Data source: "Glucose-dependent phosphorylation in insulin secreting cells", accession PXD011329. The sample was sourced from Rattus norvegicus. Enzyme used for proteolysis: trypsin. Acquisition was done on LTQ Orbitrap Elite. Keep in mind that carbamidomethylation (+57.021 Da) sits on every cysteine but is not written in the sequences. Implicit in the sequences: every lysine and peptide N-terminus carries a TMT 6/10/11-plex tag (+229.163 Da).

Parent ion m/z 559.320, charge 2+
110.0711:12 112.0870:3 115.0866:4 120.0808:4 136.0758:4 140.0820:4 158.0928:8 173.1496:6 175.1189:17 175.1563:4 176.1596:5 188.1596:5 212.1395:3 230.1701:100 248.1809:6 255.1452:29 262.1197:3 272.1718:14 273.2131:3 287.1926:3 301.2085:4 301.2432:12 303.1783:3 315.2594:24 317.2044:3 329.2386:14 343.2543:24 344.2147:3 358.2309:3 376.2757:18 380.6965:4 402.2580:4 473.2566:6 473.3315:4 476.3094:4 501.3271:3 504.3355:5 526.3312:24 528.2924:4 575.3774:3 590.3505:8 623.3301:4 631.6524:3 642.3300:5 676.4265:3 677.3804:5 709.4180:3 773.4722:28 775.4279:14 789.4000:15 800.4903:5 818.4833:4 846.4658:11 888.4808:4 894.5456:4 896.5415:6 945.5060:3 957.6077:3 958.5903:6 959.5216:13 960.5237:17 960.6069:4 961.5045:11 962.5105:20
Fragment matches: [(175.1189, "y1"), (272.1718, "y2"), (528.2924, "y6"), (642.3300, "y7"), (789.4000, "y8"), (329.2386, "b1"), (476.3094, "b2"), (590.3505, "b3"), (775.4279, "b6"), (846.4658, "b7"), (158.0928, "y1-NH3"), (255.1452, "y2-NH3"), (301.2432, "a1"), (112.0870, "imm R-NH3"), (120.0808, "imm F"), (230.1701, "whole tag")]
Candidates, best first:
- VFNAGGAPR - 99%
Mods: only the fixed ones; Matched intensity: 43%; Bonds covered: 6 of 8; Source protein: Multifunctional protein CAD (Cad, A0A8I5ZMM2); Residues: 248-256; Taxon: Rattus norvegicus